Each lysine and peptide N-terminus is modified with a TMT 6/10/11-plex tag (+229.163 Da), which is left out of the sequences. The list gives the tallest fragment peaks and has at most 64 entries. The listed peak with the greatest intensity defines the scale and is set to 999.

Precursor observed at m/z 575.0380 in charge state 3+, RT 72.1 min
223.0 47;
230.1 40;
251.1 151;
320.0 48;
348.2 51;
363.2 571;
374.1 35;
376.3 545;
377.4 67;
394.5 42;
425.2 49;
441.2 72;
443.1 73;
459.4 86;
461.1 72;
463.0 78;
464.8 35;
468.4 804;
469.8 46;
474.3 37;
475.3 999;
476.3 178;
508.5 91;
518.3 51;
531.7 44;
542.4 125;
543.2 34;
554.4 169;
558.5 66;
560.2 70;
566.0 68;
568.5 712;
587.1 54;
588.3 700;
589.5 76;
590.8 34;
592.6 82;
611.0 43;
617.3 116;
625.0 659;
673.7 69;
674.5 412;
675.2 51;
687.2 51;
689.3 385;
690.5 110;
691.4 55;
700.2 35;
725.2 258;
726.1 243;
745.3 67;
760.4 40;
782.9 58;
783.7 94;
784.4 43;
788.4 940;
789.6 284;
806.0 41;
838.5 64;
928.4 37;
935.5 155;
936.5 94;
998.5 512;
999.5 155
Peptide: AGAIFVPIHLVK [near certain]
PTMs: only the fixed ones | Elemental formula: C78[13C]8H141N17[15N]2O17 | Mass error: -2.3 ppm | Explained intensity: 74% | Source protein: Uncharacterized protein C15orf39 (C15orf39, Q6ZRI6) | Location: 839-850 | Protein's organism: Homo sapiens | Observed mass: 1722.092 Da | Order taken from the database: A1-I4
Fragment annotation:
- 363.2: y4^2+
- 376.3: y1
- 377.4: y1 13C
- 468.4: y6^2+
- 475.3: y2
- 476.3: y2 13C
- 542.4: b4
- 543.2: b4 13C
- 568.5: b9^2+
- 588.3: y3
- 589.5: y3 13C
- 625.0: b10^2+
- 674.5: b11^2+
- 689.3: b5
- 690.5: b5 13C
- 788.4: b6
- 789.6: b6 13C
- 838.5: y5
- 935.5: y6
- 936.5: y6 13C
- 998.5: b8
- 999.5: b8 13C

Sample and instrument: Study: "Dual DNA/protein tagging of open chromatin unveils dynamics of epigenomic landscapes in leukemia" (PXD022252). Taxon: Homo sapiens. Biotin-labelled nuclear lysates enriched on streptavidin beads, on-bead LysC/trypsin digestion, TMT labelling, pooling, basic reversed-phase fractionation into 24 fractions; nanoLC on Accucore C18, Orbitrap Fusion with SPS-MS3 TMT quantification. Experimental condition: material: nuclear lysate; extract: streptavidin enrichment of biotin-tagged chromatin proteins. The sample was digested using trypsin. Data were collected with CID fragmentation on LTQ Orbitrap. The fragment scans are low resolution (about ±0.5 m/z).